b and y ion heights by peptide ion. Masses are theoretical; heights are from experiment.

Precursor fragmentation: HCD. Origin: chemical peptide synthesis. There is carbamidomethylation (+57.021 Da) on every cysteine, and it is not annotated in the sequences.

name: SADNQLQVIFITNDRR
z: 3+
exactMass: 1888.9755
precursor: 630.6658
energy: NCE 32
159.076 (Intensität 42) = b2
166.114 (Intensität 10) = y2^2
175.119 (Intensität 11) = y1
274.103 (Intensität 14) = b3
331.172 (Intensität 2) = y5^2
331.220 (Intensität 36) = y2
387.714 (Intensität 2) = y6^2
388.146 (Intensität 10) = b4
446.247 (Intensität 1) = y3
461.249 (Intensität 10) = y7^2
516.205 (Intensität 6) = b5
517.791 (Intensität 17) = y8^2
560.290 (Intensität 1) = y4
567.325 (Intensität 30) = y9^2
629.289 (Intensität 1) = b6
631.354 (Intensität 92) = y10^2
661.338 (Intensität 3) = y5
687.896 (Intensität 100) = y11^2
751.926 (Intensität 33) = y12^2
774.422 (Intensität 2) = y6
808.947 (Intensität 48) = y13^2
856.416 (Intensität 1) = b8
858.439 (Intensität 21) = b15^2
866.460 (Intensität 72) = y14^2
901.979 (Intensität 4) = y15^2
921.490 (Intensität 3) = y7
1034.574 (Intensität 2) = y8
1133.643 (Intensität 1) = y9
1261.701 (Intensität 1) = y10

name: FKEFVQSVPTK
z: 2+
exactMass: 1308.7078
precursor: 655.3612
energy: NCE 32
147.113 (Intensität 14) = y1
248.160 (Intensität 12) = y2
276.171 (Intensität 32) = b2
345.213 (Intensität 100) = y3
405.213 (Intensität 25) = b3
444.282 (Intensität 8) = y4
531.314 (Intensität 12) = y5
552.282 (Intensität 4) = b4
581.827 (Intensität 23) = y10^2
651.350 (Intensität 6) = b5
659.372 (Intensität 15) = y6
758.441 (Intensität 18) = y7
779.409 (Intensität 3) = b6
866.441 (Intensität 3) = b7
905.509 (Intensität 28) = y8
965.509 (Intensität 9) = b8
1034.552 (Intensität 61) = y9
1062.562 (Intensität 1) = b9
1162.647 (Intensität 2) = y10
1163.609 (Intensität 2) = b10

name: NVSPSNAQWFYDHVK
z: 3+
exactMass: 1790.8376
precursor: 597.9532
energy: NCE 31
147.113 (Intensität 47) = y1
214.119 (Intensität 100) = b2
246.181 (Intensität 18) = y2
301.151 (Intensität 20) = b3
383.240 (Intensität 32) = y3
404.703 (Intensität 5) = y6^2
497.743 (Intensität 6) = y7^2
599.278 (Intensität 10) = b6
654.312 (Intensität 7) = y10^2
661.330 (Intensität 58) = y5
697.828 (Intensität 23) = y11^2
746.354 (Intensität 75) = y12^2
789.870 (Intensität 98) = y13^2
808.399 (Intensität 66) = y6
839.405 (Intensität 8) = y14^2
994.478 (Intensität 76) = y7
1122.537 (Intensität 25) = y8
1193.574 (Intensität 20) = y9
1307.617 (Intensität 13) = y10
1394.649 (Intensität 13) = y11

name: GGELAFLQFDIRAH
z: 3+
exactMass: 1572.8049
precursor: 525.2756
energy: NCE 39
115.050 (Intensität 61) = b2
156.077 (Intensität 36) = y1
227.114 (Intensität 13) = y2
244.093 (Intensität 77) = b3
248.653 (Intensität 13) = y4^2
306.167 (Intensität 2) = y5^2
357.177 (Intensität 7) = b4
379.701 (Intensität 5) = y6^2
383.215 (Intensität 20) = y3
428.214 (Intensität 2) = b5
443.730 (Intensität 6) = y7^2
496.299 (Intensität 100) = y4
500.272 (Intensität 7) = y8^2
573.806 (Intensität 2) = y9^2
609.325 (Intensität 1) = y10^2
611.326 (Intensität 30) = y5
758.394 (Intensität 48) = y6
886.453 (Intensität 37) = y7
999.537 (Intensität 15) = y8
1146.605 (Intensität 3) = y9
1217.643 (Intensität 1) = y10

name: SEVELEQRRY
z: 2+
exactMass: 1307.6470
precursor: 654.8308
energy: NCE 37
217.082 (Intensität 100) = b2
316.150 (Intensität 24) = b3
338.182 (Intensität 9) = y2
432.738 (Intensität 18) = y6^2
445.193 (Intensität 15) = b4
497.259 (Intensität 6) = y7^2
546.793 (Intensität 33) = y8^2
558.277 (Intensität 5) = b5
564.294 (Intensität 7) = b9^2
611.315 (Intensität 4) = y9^2
622.342 (Intensität 4) = y4
864.469 (Intensität 6) = y6
971.479 (Intensität 5) = b8
993.511 (Intensität 5) = y7

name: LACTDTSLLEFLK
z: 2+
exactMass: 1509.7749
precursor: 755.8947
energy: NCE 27
147.113 (Intensität 14) = y1
185.128 (Intensität 30) = b2
260.197 (Intensität 11) = y2
345.159 (Intensität 40) = b3
407.265 (Intensität 24) = y3
446.207 (Intensität 4) = b4
536.308 (Intensität 27) = y4
561.234 (Intensität 7) = b5
583.819 (Intensität 1) = y10^2
649.392 (Intensität 22) = y5
662.281 (Intensität 3) = b6
663.834 (Intensität 100) = y11^2
699.353 (Intensität 10) = y12^2
749.313 (Intensität 2) = b7
762.476 (Intensität 16) = y6
849.508 (Intensität 32) = y7
862.398 (Intensität 3) = b8
950.556 (Intensität 41) = y8
975.482 (Intensität 2) = b9
1065.583 (Intensität 70) = y9
1104.524 (Intensität 4) = b10
1166.630 (Intensität 90) = y10
1251.593 (Intensität 2) = b11
1326.661 (Intensität 43) = y11
1397.698 (Intensität 13) = y12

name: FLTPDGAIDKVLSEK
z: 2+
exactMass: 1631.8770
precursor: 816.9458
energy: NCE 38
147.113 (Intensität 49) = y1
261.160 (Intensität 100) = b2
276.155 (Intensität 5) = y2
362.207 (Intensität 15) = b3
363.187 (Intensität 31) = y3
476.271 (Intensität 33) = y4
530.306 (Intensität 6) = y10^2
575.340 (Intensität 16) = y5
587.819 (Intensität 5) = y11^2
636.346 (Intensität 36) = y12^2
686.870 (Intensität 5) = y13^2
703.435 (Intensität 21) = y6
818.462 (Intensität 30) = y7
931.546 (Intensität 21) = y8
1059.604 (Intensität 30) = y10
1157.620 (Intensität 4) = b11
1174.631 (Intensität 17) = y11
1271.684 (Intensität 27) = y12

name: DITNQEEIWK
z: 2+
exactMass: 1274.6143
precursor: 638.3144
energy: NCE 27
147.113 (Intensität 32) = y1
229.118 (Intensität 50) = b2
330.166 (Intensität 17) = b3
333.192 (Intensität 40) = y2
416.714 (Intensität 3) = y6^2
444.209 (Intensität 4) = b4
446.276 (Intensität 14) = y3
473.735 (Intensität 6) = y7^2
524.259 (Intensität 29) = y8^2
572.267 (Intensität 5) = b5
575.319 (Intensität 17) = y4
701.310 (Intensität 4) = b6
704.361 (Intensität 28) = y5
830.353 (Intensität 5) = b7
832.420 (Intensität 40) = y6
946.463 (Intensität 48) = y7
1047.510 (Intensität 100) = y8
1129.516 (Intensität 2) = b9

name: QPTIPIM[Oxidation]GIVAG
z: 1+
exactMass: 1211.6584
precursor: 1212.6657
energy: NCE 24
440.250 (Intensität 5) = b4
563.286 (Intensität 5) = y6
650.387 (Intensität 6) = b6
773.423 (Intensität 100) = y8
797.423 (Intensität 6) = b7
886.507 (Intensität 7) = y9
967.528 (Intensität 10) = b9
1066.597 (Intensität 12) = b10
1137.634 (Intensität 12) = b11

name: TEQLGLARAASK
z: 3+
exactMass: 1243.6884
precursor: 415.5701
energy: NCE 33
147.113 (Intensität 31) = y1
231.098 (Intensität 48) = b2
234.145 (Intensität 25) = y2
302.182 (Intensität 12) = y6^2
305.182 (Intensität 5) = y3
358.724 (Intensität 11) = y7^2
359.156 (Intensität 13) = b3
376.219 (Intensität 4) = y4
387.235 (Intensität 91) = y8^2
443.777 (Intensität 67) = y9^2
507.806 (Intensität 30) = y10^2
532.320 (Intensität 8) = y5
572.328 (Intensität 21) = y11^2
603.357 (Intensität 39) = y6
716.441 (Intensität 17) = y7
773.463 (Intensität 100) = y8
869.484 (Intensität 9) = b8
886.547 (Intensität 30) = y9

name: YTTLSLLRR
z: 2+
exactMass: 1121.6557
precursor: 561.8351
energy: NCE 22
175.119 (Intensität 100) = y1
265.118 (Intensität 24) = b2
331.220 (Intensität 6) = y2
366.166 (Intensität 8) = b3
429.780 (Intensität 24) = y7^2
480.303 (Intensität 12) = y8^2
557.388 (Intensität 11) = y4
644.420 (Intensität 23) = y5
948.551 (Intensität 72) = b8